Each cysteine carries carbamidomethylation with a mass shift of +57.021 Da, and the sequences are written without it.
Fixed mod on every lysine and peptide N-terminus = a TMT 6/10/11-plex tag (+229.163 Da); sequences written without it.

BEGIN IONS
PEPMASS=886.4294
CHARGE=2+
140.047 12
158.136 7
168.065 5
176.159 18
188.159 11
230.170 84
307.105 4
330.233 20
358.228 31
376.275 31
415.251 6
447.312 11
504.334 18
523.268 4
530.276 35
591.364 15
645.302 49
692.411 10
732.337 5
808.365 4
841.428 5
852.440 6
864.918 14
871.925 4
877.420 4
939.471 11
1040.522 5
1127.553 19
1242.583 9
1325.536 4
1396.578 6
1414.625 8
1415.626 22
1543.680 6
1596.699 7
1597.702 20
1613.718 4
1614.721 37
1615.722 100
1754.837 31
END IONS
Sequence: QGDDSTSCTSGAK
Probability correct: 0.99
Elemental formula: C64[13C]8H120N18[15N]2O29S | Calculated mass: 1770.8460 Da | Error: -1.0 ppm | Matched intensity: 55% | Cleavages seen: 12 of 12 | Protein: Uncharacterized protein (NEMVEDRAFT_v1g241995, A7S0I9) | Species: Nematostella vectensis | Precursor neutral mass: 1770.844 Da | Order not fixed by the main ion series: none
Fragment ions: y1 (376.275), y2 (447.312), y3 (504.334), y4 (591.364), y5 (692.411), y6 (852.440), y7 (939.471), y8 (1040.522), y9 (1127.553), y10 (1242.583), y12 (1414.625), b1 (358.228), b2 (415.251), b3 (530.276), b4 (645.302), b5 (732.337), b11 (1325.536), b12 (1396.578), a1 (330.233), precursor-H2O++ (877.420), whole tag (230.170)

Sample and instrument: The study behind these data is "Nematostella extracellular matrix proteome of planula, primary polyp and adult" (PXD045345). The biological source of the sample is Nematostella vectensis. Digested with trypsin. Data acquired on Q Exactive.